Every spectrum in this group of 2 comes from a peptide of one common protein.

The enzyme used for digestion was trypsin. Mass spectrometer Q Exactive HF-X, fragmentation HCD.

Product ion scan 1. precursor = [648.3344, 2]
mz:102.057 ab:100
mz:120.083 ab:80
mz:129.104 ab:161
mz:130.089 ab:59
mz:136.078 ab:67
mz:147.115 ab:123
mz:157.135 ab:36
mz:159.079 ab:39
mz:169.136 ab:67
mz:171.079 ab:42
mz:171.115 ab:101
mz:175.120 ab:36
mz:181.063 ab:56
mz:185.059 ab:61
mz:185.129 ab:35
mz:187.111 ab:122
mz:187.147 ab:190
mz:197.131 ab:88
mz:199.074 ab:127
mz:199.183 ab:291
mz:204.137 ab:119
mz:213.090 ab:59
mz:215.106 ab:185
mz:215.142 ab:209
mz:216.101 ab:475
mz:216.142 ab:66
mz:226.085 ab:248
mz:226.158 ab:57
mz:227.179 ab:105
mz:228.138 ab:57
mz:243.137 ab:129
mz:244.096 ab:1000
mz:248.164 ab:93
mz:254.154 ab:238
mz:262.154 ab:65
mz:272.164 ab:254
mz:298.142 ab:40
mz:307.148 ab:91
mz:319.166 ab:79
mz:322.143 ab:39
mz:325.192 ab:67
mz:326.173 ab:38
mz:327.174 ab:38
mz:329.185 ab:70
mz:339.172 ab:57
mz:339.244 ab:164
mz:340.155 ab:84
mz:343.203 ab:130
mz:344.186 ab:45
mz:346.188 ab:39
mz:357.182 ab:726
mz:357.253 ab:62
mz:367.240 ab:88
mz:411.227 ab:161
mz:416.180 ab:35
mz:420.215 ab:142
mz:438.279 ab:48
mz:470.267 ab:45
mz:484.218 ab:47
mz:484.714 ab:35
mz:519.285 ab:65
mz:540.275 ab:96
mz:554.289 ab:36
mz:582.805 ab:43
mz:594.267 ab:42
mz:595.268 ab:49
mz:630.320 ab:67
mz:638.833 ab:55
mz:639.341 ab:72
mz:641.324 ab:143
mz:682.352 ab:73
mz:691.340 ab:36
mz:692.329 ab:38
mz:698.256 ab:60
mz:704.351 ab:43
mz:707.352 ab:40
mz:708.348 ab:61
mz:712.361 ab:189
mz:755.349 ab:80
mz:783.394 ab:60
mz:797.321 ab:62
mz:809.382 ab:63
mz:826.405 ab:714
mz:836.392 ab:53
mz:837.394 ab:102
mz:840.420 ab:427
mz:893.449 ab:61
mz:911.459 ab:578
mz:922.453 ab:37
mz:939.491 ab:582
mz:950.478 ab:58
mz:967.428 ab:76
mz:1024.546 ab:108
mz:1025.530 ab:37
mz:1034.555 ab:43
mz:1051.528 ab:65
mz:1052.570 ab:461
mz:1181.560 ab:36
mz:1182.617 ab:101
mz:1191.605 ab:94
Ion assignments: 147.115 y1 +K; 248.164 y2 +T; 411.227 y3 +Y; 540.275 y4 +E; 641.324 y5 +T; 712.361 y6 +A; 826.405 y7 +N; 939.491 y8 +I; 1052.570 y9 +L; 244.096 b2 +NE; 357.182 b3 +L; 470.267 b4 +I; 129.104 y1-H2O; 130.089 y1-NH3; 809.382 y7-NH3; 582.805 y10-NH3++; 226.085 b2-H2O; 339.172 b3-H2O; 340.155 b3-NH3; 216.101 a2; 329.185 a3; 199.183 int LI-CO; 215.142 int EL-CO; 227.179 int LI; 228.138 int IN; 243.137 int EL; 102.057 immonium E; 136.078 immonium Y
Possible peptides:
1. NELINATEYTK 0.99
Probable second peptide in the scan: IGTIAGTYVTDGK, charge 2, m/z 648.35; its peaks: 171.115 b2; 204.137 y2; 272.164 b3; 319.166 y3; 420.215 y4; 519.285 y5; 682.352 y6; 783.394 y7; 840.420 y8; 911.459 y9; 1024.546 y10; 1182.617 y12

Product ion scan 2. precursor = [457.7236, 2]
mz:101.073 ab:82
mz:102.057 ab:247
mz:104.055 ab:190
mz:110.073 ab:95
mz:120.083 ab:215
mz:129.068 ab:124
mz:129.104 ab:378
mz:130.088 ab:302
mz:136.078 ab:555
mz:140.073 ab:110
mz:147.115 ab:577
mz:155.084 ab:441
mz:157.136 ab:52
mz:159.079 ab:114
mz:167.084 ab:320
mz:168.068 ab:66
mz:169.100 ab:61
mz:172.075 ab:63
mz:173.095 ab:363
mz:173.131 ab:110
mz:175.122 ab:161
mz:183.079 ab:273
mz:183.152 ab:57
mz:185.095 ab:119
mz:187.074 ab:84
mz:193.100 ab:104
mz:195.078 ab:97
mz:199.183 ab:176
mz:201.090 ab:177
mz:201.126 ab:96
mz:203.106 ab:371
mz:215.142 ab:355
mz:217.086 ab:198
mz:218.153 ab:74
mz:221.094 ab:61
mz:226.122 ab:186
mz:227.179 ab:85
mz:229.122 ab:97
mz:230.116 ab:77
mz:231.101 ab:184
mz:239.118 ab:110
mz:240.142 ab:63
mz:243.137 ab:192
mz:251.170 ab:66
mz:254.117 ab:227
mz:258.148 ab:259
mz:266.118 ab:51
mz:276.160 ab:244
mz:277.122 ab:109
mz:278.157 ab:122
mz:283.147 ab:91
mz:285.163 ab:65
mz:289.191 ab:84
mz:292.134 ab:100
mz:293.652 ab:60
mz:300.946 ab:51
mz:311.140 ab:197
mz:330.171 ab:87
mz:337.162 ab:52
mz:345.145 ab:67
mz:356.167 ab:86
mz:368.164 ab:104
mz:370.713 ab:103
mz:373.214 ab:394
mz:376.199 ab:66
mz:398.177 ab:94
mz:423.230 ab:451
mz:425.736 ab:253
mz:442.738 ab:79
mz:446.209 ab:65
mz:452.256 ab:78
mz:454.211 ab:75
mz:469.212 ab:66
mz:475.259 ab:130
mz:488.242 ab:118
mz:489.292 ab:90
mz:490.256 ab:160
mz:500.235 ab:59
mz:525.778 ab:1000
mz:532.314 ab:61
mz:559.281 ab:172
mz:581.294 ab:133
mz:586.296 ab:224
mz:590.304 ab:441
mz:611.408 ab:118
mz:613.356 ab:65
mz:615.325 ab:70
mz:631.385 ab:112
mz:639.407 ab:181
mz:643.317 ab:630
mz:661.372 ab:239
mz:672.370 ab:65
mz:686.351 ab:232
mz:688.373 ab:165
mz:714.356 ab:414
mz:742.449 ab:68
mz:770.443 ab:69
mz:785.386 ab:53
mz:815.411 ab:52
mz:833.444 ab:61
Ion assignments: 147.115 y1 +K; 276.160 y2 +E; 423.230 y3 +F; 586.296 y4 +Y; 293.652 y4++; 643.317 y5 +G; 714.356 y6 +A; 201.090 b2 +EA; 129.104 y1-H2O; 130.088 y1-NH3; 258.148 y2-H2O; 183.079 b2-H2O; 254.117 b3-H2O; 311.140 b4-H2O; 102.057 a1; 173.095 a2; 292.134 int AGY; 368.164 int GYF; 120.083 immonium F; 136.078 immonium Y
Possible peptides:
1. EAAGYFEK 0.99

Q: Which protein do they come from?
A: ATP-dependent DNA helicase (pcrA, A0A2X0S2N2, Brochothrix thermosphacta).

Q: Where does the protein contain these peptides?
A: NELINATEYTK (153-163), EAAGYFEK (164-171).

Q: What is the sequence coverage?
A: Of 736 residues, they cover 19 (3%).